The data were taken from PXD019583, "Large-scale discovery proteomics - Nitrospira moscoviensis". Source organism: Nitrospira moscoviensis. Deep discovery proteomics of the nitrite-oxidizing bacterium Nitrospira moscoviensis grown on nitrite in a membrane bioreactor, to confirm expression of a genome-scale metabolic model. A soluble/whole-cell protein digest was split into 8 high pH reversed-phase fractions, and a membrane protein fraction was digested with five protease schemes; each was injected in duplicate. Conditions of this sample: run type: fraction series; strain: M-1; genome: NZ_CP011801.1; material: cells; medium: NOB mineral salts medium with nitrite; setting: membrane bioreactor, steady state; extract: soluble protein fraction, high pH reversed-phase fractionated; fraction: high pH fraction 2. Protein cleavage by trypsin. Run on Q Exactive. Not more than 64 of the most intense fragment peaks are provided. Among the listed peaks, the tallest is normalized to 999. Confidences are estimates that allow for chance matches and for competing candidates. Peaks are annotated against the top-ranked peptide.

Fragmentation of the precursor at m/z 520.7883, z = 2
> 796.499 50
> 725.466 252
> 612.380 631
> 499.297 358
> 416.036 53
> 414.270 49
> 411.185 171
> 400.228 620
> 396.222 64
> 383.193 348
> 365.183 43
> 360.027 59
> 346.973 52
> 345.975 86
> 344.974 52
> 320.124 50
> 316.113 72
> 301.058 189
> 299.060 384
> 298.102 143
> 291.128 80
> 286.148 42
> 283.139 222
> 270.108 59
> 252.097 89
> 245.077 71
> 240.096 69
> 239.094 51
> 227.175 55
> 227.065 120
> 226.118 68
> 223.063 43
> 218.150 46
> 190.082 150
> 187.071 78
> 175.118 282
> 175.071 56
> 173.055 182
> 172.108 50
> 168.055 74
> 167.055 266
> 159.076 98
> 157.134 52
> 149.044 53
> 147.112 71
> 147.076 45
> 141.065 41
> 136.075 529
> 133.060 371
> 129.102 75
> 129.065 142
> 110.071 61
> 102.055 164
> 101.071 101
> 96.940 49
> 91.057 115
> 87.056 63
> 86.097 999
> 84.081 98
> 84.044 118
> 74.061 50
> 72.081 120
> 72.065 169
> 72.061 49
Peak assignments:
175.118,y1 +R
400.228,y3 +PQ
499.297,y4 +V
612.380,y5 +L
725.466,y6 +I
796.499,y7 +A
245.077,b2 +EN(+0.98)
316.113,b3 +A
286.148,y2-17
227.065,b2-18
298.102,b3-18
411.185,b4-18
102.055,a1
159.076,internal-N(+0.98)A-28
187.071,internal-N(+0.98)A
226.118,internal-PQ
227.175,internal-IL
72.081,imm V
84.044,imm E-18
86.097,imm L/I
101.071,imm Q
Candidates, best first:
1) EN(+0.98)AILVPQR, very strong, 98%
Mods: deamidation on N2; Theoretical neutral mass: 1039.5662 Da; Mass error: -4.0 ppm; Share of listed intensity explained: 49%; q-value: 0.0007; Protein: RND efflux system, membrane fusion protein (NITMOv2_0024, A0A0K2G6A9); Position in protein: 308-316